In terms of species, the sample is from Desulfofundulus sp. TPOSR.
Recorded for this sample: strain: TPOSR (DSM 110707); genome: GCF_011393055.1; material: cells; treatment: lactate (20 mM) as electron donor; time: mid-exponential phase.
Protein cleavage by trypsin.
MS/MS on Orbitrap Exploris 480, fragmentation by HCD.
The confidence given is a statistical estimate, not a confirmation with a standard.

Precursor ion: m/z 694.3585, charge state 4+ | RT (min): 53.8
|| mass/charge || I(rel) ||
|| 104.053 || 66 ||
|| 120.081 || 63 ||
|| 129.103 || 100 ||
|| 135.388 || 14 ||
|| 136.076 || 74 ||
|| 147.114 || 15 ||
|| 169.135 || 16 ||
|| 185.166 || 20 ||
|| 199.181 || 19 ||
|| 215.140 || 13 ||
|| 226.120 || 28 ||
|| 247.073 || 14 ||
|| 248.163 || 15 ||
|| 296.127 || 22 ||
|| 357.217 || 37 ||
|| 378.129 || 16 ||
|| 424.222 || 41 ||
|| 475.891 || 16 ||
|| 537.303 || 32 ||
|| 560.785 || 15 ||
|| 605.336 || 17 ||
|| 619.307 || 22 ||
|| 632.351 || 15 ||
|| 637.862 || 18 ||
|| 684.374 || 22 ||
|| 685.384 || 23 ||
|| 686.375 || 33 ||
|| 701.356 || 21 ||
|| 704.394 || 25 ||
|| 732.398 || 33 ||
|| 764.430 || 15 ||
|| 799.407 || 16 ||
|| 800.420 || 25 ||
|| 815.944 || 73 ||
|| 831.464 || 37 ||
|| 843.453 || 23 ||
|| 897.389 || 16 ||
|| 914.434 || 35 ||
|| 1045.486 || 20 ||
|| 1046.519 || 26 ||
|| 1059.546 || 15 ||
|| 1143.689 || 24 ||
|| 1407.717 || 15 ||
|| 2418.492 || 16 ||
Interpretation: DKIFDLVVEKQSIDVMDDFLKNY [secure]
Molecular formula: C126H196N28O40S | Bonds covered: 12 of 22 | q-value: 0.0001 | Source protein: Uncharacterized protein (SAMN02745219_03056, A0A1M6L4V5) | Protein positions: 74-96
Annotated peaks: 104.053: imm. M | 120.081: imm. F | 136.076: imm. Y | 226.120: b2-H2O | 296.127: y2 | 357.217: b3 | 378.129: int(DDF) | 424.222: y3 | 537.303: y4 | 619.307: b5 | 684.374: y5 | 732.398: b6 | 799.407: y6 | 815.944: b14^2+ | 831.464: b7 | 914.434: y7 | 1045.486: y8